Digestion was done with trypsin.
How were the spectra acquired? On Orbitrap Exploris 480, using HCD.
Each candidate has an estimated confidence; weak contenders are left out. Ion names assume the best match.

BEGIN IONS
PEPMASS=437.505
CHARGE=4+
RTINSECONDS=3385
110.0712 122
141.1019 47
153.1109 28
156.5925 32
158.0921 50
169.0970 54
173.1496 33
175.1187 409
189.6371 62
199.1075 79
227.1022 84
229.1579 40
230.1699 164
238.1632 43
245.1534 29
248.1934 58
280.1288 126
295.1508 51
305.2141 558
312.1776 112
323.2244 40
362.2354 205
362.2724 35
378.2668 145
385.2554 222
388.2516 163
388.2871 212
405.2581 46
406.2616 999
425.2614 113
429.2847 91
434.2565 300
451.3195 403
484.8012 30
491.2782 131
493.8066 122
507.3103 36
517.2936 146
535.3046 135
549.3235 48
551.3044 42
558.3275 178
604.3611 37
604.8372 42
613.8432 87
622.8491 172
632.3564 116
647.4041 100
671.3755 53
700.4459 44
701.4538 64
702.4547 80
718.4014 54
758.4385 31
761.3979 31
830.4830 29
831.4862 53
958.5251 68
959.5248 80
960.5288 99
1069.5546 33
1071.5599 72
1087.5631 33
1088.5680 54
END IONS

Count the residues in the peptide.
A total of 9 residues.

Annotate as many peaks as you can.
| m/z | ion |
|---|---|
| 175.1187 | y1 +R |
| 312.1776 | y2 +H |
| 156.5925 | y2++ |
| 425.2614 | y3 +L |
| 429.2847 | y4++ +K(tmtpro) |
| 493.8066 | y5++ +E |
| 558.3275 | y6++ +E |
| 622.8491 | y7++ +E |
| 671.3755 | y8++ +P |
| 406.2616 | b1 +(tmtpro)-T |
| 632.3564 | b3 +PE |
| 761.3979 | b4 +E |
| 158.0921 | y1-NH3 |
| 295.1508 | y2-NH3 |
| 484.8012 | y5-H2O++ |
| 549.3235 | y6-H2O++ |
| 613.8432 | y7-H2O++ |
| 378.2668 | a1 |
| 604.3611 | a3 |
| 199.1075 | int PE-CO |
| 227.1022 | int PE |
| 110.0712 | immonium H |
| 305.2141 | whole tag |

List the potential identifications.
(tmtpro)-TPEEEK(tmtpro)LHR (99%)

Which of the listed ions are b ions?
b1, b3 and b4.